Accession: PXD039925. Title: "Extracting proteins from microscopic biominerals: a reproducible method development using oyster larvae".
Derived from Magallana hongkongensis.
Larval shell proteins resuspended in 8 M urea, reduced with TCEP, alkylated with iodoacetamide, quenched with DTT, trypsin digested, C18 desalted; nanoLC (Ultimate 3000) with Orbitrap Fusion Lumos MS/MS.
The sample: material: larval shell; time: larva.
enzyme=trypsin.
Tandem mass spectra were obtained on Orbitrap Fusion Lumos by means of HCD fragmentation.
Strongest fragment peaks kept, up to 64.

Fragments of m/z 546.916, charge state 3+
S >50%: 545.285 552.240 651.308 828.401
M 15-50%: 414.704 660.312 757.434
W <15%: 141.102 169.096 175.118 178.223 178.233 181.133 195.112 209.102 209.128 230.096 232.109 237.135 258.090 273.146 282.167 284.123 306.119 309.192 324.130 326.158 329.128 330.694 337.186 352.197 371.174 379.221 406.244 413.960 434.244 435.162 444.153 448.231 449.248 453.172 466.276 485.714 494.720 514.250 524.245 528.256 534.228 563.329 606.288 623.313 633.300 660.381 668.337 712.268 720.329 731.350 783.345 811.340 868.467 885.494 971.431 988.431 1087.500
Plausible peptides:
  HADEVVC[Carbamidomethyl]PADPC[Carbamidomethyl]LR - 99%
Mods: carbamidomethylation on C7 and carbamidomethylation on C12
Monoisotopic mass: 1637.7290 Da
Matched intensity: 77%
Cleavages seen: 11 of 13
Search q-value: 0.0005
Observed mass: 1637.726 Da
Order not shown by the fragments: H1-A2, C12-L13
Fragment ions:
* 175.118 = y1
* 448.231 = y3
* 545.285 = y4
* 273.146 = y4++
* 660.312 = y5
* 731.350 = y6
* 828.401 = y7
* 414.704 = y7++
* 988.431 = y8
* 494.720 = y8++
* 1087.500 = y9
* 209.102 = b2
* 324.130 = b3
* 453.172 = b4
* 552.240 = b5
* 651.308 = b6
* 326.158 = b6++
* 811.340 = b7
* 528.256 = y4-NH3
* 485.714 = y8-H2O++
* 306.119 = b3-H2O
* 435.162 = b4-H2O
* 534.228 = b5-H2O
* 633.300 = b6-H2O
* 524.245 = a5
* 623.313 = a6
* 783.345 = a7
* 141.102 = internal PA-CO
* 169.096 = internal PA
* 230.096 = internal C[Carbamidomethyl]P-CO
* 258.090 = internal C[Carbamidomethyl]P
* 284.123 = internal PAD
* 329.128 = internal C[Carbamidomethyl]PA
* 371.174 = internal PC[Carbamidomethyl]L
* 444.153 = internal C[Carbamidomethyl]PAD